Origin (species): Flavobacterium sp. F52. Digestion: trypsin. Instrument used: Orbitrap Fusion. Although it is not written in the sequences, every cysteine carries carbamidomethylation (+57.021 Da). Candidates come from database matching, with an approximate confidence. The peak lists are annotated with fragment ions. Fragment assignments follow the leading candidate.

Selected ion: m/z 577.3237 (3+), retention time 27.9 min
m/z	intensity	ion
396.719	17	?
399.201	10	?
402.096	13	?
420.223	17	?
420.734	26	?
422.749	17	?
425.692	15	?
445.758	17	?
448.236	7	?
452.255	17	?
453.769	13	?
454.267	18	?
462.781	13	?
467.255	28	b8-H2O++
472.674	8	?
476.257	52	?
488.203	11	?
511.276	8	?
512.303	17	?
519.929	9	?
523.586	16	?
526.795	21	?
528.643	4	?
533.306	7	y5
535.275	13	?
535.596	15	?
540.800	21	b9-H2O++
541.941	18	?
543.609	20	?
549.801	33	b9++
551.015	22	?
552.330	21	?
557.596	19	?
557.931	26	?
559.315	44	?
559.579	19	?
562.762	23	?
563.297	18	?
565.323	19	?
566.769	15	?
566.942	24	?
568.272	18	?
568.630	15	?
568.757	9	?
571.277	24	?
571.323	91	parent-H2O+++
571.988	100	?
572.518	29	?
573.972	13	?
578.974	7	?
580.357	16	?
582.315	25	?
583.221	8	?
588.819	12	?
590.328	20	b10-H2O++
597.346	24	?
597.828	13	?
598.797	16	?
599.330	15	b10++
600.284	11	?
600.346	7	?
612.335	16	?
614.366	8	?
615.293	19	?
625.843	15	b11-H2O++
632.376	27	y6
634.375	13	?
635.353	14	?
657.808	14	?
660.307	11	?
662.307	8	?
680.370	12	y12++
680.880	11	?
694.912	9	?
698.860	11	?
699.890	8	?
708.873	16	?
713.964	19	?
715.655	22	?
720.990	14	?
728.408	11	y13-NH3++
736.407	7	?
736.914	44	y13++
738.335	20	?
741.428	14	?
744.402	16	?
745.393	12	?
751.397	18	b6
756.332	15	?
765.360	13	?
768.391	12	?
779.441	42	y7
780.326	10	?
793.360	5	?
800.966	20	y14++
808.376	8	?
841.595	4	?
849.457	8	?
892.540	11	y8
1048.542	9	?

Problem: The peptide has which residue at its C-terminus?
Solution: K (lysine).

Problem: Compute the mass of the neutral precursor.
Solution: Multiplying (m/z − 1.00728) by 3 gives a neutral mass of 1728.949 Da.

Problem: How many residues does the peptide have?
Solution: The peptide has 15 residues.

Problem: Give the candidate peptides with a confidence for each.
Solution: EKLKDHSIFVAFAPK
Estimated probability: 0.99

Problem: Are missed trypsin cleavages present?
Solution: 2: after K2 and K4.

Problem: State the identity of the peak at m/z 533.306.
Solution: m/z 533.306 = y5; the last 5 residues (AFAPK), charge 1+.

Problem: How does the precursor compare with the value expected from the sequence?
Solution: The theoretical m/z is 577.3260, which gives an error of -4.1 ppm.